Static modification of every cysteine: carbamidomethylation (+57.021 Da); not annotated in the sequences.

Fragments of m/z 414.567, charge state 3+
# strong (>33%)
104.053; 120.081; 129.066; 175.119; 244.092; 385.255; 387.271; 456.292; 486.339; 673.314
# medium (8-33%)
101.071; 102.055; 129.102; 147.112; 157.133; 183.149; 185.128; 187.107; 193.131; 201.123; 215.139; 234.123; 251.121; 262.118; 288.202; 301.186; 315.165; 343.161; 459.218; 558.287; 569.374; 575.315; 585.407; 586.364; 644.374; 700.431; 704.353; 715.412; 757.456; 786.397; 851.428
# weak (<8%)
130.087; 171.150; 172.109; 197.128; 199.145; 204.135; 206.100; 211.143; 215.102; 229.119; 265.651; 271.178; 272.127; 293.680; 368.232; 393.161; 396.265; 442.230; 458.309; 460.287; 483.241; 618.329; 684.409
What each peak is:
175.119: y1
288.202: y2
385.255: y3
193.131: y3++
456.292: y4
569.374: y5
684.409: y6
129.066: b2
459.218: b5
558.287: b6
673.314: b7
786.397: b8
271.178: y2-NH3
368.232: y3-NH3
120.081: b3-H2O++
101.071: a2
Candidates:
  AGKSDVDLAPLR | very strong
Mods: none
Elemental formula: C53H92N16O18
Theoretical neutral mass: 1240.6776 Da
Matched intensity: 33%
Bond coverage: 8 of 11
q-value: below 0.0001
Order taken from the database: A1-G2, K3-D5
Looks chimeric with: AGDVVVIR/2 at m/z 414.75, with b3 244.092, b4 343.161, y3 387.271, b5 442.230, y4 486.339, y5 585.407, y6 700.431, y7 757.456

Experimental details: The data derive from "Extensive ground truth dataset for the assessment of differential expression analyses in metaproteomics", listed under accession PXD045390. The digesting enzyme was trypsin. The peptide ions were fragmented by HCD; the mass spectrometer was Orbitrap Exploris 480.